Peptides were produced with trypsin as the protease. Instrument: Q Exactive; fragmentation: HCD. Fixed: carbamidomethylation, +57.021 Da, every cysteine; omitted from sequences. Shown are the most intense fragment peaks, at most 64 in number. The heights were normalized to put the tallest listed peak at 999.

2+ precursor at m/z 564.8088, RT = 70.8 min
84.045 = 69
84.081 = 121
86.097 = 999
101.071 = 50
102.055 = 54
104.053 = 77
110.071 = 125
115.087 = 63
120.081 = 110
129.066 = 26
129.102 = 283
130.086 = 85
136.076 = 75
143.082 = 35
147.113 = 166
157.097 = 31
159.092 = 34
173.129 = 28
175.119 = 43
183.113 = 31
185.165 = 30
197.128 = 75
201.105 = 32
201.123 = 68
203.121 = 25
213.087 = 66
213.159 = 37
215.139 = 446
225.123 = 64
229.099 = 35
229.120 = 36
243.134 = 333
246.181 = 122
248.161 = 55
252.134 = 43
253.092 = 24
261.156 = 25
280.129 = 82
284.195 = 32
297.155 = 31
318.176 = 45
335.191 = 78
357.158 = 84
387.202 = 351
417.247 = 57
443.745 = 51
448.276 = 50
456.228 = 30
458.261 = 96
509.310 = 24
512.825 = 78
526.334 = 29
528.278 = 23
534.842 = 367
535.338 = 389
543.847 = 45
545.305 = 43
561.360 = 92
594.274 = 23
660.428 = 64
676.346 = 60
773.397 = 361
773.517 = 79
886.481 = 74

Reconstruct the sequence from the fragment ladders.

The precursor at m/z 564.8088 with charge 2+ has a neutral mass of 1127.603 Da.

The y-ion series, read from the C-terminus, with a start of 19.018 (water plus a proton):
y1 147.113: +128.095 = K
y2 261.156: +114.043 = N
y3 318.176: +57.020 = G
y4 417.247: +99.071 = V
y5 545.305: +128.058 = Q
y6 676.346: +131.041 = M
y7 773.397: +97.051 = P
y8 886.481: +113.084 = L/I
From: last y ion; to: whole peptide (MH+); difference: 242.13 = a gap that fits E + L/I, or K + N (order open)

Combined: [242.13 Da]LPMQVGNK. These steps give only the mass of each gap. Leu and Ile weigh the same, so both are written L.

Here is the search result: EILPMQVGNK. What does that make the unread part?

EI weighs 242.127, for the gap of 242.13.
Total: 1127.601 Da calculated, 1127.603 Da from the precursor.

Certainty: 99%
Peak annotations:
- 84.045: E-H2O immonium
- 84.081: K-NH3 immonium
- 86.097: L/I immonium
- 101.071: Q immonium
- 102.055: a1
- 104.053: M immonium
- 129.102: y1-H2O
- 130.086: y1-NH3
- 147.113: y1
- 157.097: internal-VG
- 201.105: internal-PM-CO
- 215.139: a2
- 225.123: b2-H2O
- 229.099: internal-PM
- 243.134: b2
- 261.156: y2
- 318.176: y3
- 357.158: internal-PMQ
- 387.202: y7++
- 417.247: y4
- 443.745: y8++
- 456.228: internal-PMQV
- 528.278: y5-NH3
- 545.305: y5
- 676.346: y6
- 773.397: y7
- 886.481: y8